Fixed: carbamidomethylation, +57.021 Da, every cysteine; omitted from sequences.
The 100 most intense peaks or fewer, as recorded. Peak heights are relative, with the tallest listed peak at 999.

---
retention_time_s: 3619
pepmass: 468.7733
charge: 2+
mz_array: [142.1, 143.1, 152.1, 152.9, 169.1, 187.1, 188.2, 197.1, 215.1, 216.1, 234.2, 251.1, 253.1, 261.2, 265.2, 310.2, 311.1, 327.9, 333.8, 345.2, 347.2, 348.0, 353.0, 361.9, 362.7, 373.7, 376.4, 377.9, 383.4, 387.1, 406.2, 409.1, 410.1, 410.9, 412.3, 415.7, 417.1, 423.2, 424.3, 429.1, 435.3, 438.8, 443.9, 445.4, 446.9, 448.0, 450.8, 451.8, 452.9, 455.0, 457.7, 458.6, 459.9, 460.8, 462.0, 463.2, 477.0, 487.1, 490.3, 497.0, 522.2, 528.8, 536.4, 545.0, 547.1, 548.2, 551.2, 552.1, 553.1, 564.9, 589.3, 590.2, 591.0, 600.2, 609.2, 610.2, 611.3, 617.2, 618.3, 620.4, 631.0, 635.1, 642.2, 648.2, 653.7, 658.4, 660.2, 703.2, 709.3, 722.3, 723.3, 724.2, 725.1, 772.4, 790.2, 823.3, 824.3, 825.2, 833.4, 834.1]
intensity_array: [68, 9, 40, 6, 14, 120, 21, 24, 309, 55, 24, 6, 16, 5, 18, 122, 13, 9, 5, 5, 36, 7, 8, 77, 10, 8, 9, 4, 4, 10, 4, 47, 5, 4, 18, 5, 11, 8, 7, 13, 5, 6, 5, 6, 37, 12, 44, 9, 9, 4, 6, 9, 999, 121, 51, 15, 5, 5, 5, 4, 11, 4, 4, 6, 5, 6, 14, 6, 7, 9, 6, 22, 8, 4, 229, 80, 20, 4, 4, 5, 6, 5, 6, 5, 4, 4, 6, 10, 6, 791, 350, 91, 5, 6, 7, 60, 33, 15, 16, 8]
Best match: LTLFDLSK, 0.99
Elemental formula: C44H73N9O13; Theoretical neutral mass: 935.5328 Da; Mass error: -0.8 ppm; Bond coverage: 6 of 7; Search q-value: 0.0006; Measured neutral mass: 935.532 Da
What each peak is:
234.2: y2
347.2: y3
462.0: y4
609.2: y5
722.3: y6
361.9: y6^2+
823.3: y7
215.1: b2
590.2: b5
197.1: b2-H2O
310.2: b3-H2O
187.1: a2
459.9: precursor-H2O^2+
463.2: y4 iso1
591.0: b5 iso1
610.2: y5 iso1
723.3: y6 iso1
824.3: y7 iso1

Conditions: The proteins were cleaved with trypsin. Precursor fragmentation: CID. Fragment m/z values are accurate only to about 0.5.